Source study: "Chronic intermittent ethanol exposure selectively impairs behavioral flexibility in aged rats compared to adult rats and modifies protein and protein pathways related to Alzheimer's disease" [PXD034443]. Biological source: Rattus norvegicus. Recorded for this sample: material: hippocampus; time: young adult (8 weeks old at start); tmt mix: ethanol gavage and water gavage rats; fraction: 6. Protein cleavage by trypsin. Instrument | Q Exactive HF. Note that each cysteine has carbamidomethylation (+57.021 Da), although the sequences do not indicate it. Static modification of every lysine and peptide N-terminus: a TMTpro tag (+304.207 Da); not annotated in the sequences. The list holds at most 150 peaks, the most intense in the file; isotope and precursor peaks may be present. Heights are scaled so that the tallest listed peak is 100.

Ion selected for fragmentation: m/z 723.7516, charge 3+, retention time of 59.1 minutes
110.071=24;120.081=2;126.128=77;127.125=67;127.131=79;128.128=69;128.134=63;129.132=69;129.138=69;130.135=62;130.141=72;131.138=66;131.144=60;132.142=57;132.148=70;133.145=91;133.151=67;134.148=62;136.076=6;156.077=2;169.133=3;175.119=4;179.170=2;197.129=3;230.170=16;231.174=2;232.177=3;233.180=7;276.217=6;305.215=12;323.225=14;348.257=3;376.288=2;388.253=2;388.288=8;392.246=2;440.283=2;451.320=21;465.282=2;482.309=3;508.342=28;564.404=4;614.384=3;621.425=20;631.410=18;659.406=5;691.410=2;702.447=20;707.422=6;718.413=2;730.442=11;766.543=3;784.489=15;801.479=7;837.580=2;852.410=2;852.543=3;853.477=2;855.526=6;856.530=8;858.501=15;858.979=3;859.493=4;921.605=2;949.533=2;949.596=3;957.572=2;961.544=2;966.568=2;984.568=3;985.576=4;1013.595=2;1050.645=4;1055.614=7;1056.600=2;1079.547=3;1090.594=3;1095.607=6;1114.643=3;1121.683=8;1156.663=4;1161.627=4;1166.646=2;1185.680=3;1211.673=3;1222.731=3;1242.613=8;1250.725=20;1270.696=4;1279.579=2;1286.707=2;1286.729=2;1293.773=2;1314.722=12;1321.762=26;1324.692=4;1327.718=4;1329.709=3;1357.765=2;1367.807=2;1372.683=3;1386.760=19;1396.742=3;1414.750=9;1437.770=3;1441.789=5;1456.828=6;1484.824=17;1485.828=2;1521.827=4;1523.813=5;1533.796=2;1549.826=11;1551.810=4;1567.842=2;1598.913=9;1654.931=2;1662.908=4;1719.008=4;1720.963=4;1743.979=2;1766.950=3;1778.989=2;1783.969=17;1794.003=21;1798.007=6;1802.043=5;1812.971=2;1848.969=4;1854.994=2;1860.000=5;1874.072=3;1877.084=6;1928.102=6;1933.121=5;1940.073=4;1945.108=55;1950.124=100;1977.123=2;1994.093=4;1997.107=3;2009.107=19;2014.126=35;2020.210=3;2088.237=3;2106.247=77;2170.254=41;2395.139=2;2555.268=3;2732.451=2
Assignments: 451.320 y1 | 508.342 y2 | 621.425 y3 | 784.489 y4 | 855.526 y5 | 984.568 y6 | 1055.614 y7 | 1156.663 y8 | 1013.595 b3 | 1114.643 b4 | 1185.680 b5 | 1314.722 b6 | 949.596 b3-CH4SO | 1050.645 b4-CH4SO | 1121.683 b5-CH4SO | 1250.725 b6-CH4SO | 1321.762 b7-CH4SO | 1484.824 b8-CH4SO | 1654.931 b10-CH4SO | 1286.729 a6 | 136.076 Y immonium | 305.215 cleaved tag | 126.128 reporter ion | 127.125 reporter ion | 127.131 reporter ion | 128.128 reporter ion | 128.134 reporter ion | 129.132 reporter ion | 129.138 reporter ion | 130.135 reporter ion | 130.141 reporter ion | 131.138 reporter ion | 131.144 reporter ion | 132.142 reporter ion | 132.148 reporter ion | 133.145 reporter ion | 133.151 reporter ion | 134.148 reporter ion | 1485.828 b8-CH4SO M+1
Suggested sequence: M(ox)KETAEAYLGK, 90%
PTMs: oxidation on M1; Elemental formula: C78[13C]21H164N16[15N]6O28S; Backbone bonds with an ion: 8 of 10; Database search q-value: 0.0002; Protein match: Endoplasmic reticulum chaperone BiP (Hspa5, P06761); Position in protein: 153-163; Protein's organism: Rattus norvegicus; Measured neutral mass: 2168.233 Da